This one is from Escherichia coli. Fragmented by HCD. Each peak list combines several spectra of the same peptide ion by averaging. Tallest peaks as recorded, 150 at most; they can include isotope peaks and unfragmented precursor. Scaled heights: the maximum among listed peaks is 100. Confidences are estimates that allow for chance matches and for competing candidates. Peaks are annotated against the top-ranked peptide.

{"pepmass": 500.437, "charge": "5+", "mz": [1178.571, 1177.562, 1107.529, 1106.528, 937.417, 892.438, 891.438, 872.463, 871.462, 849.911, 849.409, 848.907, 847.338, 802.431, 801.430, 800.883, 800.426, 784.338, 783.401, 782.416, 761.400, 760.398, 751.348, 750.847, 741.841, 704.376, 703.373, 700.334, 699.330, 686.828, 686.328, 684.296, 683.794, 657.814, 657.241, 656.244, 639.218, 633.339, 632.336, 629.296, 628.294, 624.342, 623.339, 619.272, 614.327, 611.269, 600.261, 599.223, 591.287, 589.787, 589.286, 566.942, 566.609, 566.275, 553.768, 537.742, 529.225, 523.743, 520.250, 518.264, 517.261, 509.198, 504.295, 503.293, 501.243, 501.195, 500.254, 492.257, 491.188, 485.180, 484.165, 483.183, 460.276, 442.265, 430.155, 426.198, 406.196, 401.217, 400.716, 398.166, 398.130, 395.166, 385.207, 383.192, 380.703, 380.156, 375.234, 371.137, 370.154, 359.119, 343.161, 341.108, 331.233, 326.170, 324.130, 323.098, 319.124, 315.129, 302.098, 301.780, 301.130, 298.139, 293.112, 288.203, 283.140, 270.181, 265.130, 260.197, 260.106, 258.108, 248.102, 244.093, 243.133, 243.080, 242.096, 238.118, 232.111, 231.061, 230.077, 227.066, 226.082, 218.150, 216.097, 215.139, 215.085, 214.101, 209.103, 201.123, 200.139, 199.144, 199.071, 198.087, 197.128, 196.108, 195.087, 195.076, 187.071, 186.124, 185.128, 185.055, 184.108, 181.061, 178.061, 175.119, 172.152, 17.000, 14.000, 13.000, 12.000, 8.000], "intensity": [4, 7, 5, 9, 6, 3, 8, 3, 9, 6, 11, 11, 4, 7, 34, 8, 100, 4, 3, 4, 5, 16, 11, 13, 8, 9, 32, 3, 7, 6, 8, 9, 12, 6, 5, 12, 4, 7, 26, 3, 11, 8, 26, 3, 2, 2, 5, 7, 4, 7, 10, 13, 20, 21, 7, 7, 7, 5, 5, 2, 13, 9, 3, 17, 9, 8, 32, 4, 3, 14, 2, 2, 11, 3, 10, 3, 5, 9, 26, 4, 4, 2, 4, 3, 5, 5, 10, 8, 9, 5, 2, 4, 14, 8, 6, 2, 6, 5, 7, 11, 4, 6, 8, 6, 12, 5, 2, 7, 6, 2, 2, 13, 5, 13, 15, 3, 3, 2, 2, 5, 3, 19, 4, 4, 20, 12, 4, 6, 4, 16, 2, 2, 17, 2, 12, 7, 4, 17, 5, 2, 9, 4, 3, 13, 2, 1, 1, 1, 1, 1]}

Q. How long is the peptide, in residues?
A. A total of 22 residues.

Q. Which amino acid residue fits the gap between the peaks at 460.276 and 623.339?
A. Gap 163.063: tyrosine (Y), residue mass 163.063.

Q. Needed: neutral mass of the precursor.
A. 2497.149 Da, calculated as (m/z − 1.00728) × 5.

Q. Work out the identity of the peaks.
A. 200.139 is y2-H2O; 201.123 is y2-NH3; 218.150 is y2; 232.111 is a2; 242.096 is b2-H2O; 243.080 is b2-NH3; 260.106 is b2; 324.130 is int EGH; 326.170 is int PVE; 331.233 is y3; 370.154 is b3-H2O; 371.137 is b3-NH3; 380.703 is y6++; 383.192 is int PVEG; 395.166 is int EGHA; 406.196 is int YEL; 442.265 is y4-H2O; 460.276 is y4; 485.180 is b4-H2O; 520.250 is int PVEGH; 553.768 is y9++; 566.275 is y15+++; 566.609 is y15+++ isotope; 566.942 is y15+++ 2nd isotope; 589.286 is y10++; 589.787 is y10++ isotope; 591.287 is int PVEGHA; 599.223 is b5-H2O; 623.339 is y5; 624.342 is y5 isotope; 656.244 is b6-H2O; 657.241 is b6-H2O isotope; 657.814 is y11++; 686.328 is y12++; 686.828 is y12++ isotope; 741.841 is y13-H2O++; 750.847 is y13++; 751.348 is y13++ isotope; 760.398 is y6; 761.400 is y6 isotope; 784.338 is b7-H2O; 848.907 is y15++; 849.409 is y15++ isotope; 849.911 is y15++ 2nd isotope; 891.438 is y7; 892.438 is y7 isotope; 1106.528 is y9; 1107.529 is y9 isotope; 1177.562 is y10; 1178.571 is y10 isotope

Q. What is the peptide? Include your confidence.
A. QMQDNGKPVEGHASQMHYELAK (prob. 0.99)

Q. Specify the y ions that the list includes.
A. y2, y3, y4, y5, y6, y7, y9, y10, y11, y12, y13 and y15.

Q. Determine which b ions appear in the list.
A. b2.

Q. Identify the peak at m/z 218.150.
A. m/z 218.150: y2, the last 2 residues (AK), charge 1+.

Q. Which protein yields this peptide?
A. Lipopolysaccharide export system protein LptA (lptA, P0ADV1), residues 97 to 118.